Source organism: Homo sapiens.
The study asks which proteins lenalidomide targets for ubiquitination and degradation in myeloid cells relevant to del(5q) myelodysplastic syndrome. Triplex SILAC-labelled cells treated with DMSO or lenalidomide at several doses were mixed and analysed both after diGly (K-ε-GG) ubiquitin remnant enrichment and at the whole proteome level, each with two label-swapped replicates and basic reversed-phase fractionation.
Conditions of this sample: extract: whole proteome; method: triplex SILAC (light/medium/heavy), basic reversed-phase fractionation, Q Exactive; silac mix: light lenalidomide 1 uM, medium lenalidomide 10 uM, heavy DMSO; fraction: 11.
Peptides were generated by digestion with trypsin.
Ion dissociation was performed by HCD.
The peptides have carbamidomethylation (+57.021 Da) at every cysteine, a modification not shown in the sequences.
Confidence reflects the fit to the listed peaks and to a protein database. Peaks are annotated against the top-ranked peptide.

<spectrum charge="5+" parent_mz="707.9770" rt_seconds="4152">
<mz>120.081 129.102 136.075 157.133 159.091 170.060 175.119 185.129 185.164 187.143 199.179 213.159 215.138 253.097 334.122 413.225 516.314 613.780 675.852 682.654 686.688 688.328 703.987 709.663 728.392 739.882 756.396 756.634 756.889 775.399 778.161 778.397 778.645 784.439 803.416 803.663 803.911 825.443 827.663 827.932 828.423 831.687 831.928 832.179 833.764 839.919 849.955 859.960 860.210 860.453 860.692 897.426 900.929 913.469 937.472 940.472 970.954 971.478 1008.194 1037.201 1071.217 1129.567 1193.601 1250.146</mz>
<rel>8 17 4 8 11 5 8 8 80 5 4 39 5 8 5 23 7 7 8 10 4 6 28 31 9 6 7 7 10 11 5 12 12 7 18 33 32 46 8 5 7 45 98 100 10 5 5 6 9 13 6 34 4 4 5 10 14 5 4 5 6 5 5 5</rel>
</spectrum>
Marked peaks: 175.119 is y1 +R, 516.314 is y4 +LLD, 728.392 is y6 +PD, 825.443 is y7 +P, 413.225 is y7^2, 940.472 is y8 +D, 900.929 is y16^2, 1008.194 is y26^3, 1037.201 is y27^3 +S, 213.159 is b2 +VI, 185.164 is a2
Rank 1: VILTSPLIRDELEKKDGENVSMKDPPDLLDR
Confidence in the match: high, 90%
Elemental formula: C153H259N41O52S | Calculated mass: 3534.8603 Da | Precursor error: -3.3 ppm | Explained intensity: 24% | Protein's organism: Homo sapiens